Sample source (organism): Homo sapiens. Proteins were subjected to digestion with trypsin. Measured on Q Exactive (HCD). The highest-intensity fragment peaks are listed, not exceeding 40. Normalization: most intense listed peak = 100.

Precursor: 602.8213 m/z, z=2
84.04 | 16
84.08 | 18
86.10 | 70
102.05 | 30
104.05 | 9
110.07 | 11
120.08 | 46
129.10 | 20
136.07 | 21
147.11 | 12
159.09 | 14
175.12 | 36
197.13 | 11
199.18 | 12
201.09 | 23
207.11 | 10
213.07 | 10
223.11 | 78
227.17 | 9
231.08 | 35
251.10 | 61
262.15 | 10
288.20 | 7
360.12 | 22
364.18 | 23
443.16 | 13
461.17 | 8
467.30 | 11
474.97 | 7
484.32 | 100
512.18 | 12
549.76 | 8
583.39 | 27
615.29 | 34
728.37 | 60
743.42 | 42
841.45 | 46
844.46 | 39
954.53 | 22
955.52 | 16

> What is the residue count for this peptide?
It contains 9 residues.

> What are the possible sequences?
SYIILYNYR
ID confidence: 99%

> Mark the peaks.
175.12 → y1 +R
615.29 → y4 +YNY
728.37 → y5 +L
841.45 → y6 +I
954.53 → y7 +I
251.10 → b2 +SY
364.18 → b3 +I
223.11 → a2
199.18 → II-CO internal
227.17 → II internal
86.10 → imm L/I
136.07 → imm Y

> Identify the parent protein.
Gelsolin (GSN, P06396), residues 473 to 481; number of other genes with the same peptide: 1.